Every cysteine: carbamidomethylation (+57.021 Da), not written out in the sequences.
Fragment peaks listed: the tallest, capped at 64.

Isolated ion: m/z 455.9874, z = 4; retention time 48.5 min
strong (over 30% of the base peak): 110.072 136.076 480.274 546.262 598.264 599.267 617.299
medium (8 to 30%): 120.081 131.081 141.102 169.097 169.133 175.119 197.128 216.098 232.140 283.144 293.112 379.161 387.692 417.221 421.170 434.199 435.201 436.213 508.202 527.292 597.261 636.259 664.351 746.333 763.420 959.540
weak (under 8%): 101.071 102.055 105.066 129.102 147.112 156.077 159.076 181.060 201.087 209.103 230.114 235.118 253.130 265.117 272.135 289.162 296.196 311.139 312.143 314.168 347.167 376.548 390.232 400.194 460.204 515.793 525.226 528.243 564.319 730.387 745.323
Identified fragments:
147.112: y(1)
390.232: y(4)
527.292: y(5)
664.351: y(6)
763.420: y(7)
959.540: y(9)
480.274: y(9)++
515.793: y(10)++
564.319: y(11)++
376.548: y(11)+++
159.076: b(2)
460.204: b(5)
129.102: y(1)-H2O
131.081: a(2)
296.196: int PVV
110.072: imm. H
136.076: imm. Y
Candidate sequences: {"SAVDSYAPAPVVHHATAK": "near certain, 99%"}
Theoretical neutral mass: 1819.9217 Da; Precursor mass error: -0.7 ppm; Bond coverage: 10 of 17; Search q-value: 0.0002

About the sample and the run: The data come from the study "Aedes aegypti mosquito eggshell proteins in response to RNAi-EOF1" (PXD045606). In terms of species, the sample is from Aedes aegypti aegypti. Recorded for this sample: material: eggshell from mature ovarian follicles; extract: 6 M guanidine hydrochloride extraction, gel band; time: 4 days after blood meal. Digested with trypsin. The instrument was Q Exactive Plus.